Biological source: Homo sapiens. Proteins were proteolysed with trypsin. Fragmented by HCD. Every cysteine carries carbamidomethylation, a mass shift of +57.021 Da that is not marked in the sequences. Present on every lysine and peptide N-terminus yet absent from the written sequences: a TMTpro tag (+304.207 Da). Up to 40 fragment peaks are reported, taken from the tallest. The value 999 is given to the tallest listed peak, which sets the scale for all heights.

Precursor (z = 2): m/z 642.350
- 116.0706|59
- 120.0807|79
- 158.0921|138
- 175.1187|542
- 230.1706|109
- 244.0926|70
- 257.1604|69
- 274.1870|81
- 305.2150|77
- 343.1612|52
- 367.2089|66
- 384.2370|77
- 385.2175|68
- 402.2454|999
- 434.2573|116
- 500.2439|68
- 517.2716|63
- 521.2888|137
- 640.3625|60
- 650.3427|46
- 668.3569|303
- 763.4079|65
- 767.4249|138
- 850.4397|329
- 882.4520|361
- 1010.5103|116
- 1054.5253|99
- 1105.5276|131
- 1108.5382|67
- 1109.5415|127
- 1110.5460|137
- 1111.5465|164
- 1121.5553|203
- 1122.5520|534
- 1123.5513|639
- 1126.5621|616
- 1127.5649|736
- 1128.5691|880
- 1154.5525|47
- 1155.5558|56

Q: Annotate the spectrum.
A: y1 = 175.1187; y2 = 274.1870; y3 = 402.2454; y4 = 517.2716; y6 = 763.4079; y7 = 850.4397; b1 = 434.2573; b2 = 521.2888; b3 = 668.3569; b4 = 767.4249; b5 = 882.4520; b6 = 1010.5103; y1-17 = 158.0921; y2-17 = 257.1604; y3-18 = 384.2370; y3-17 = 385.2175; y4-17 = 500.2439; b3-18 = 650.3427; a3 = 640.3625; int DQ = 244.0926; int VDQ = 343.1612; imm(F) = 120.0807; whole tag = 305.2150

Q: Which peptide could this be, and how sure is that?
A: ESFVDQVR
Confidence: 99%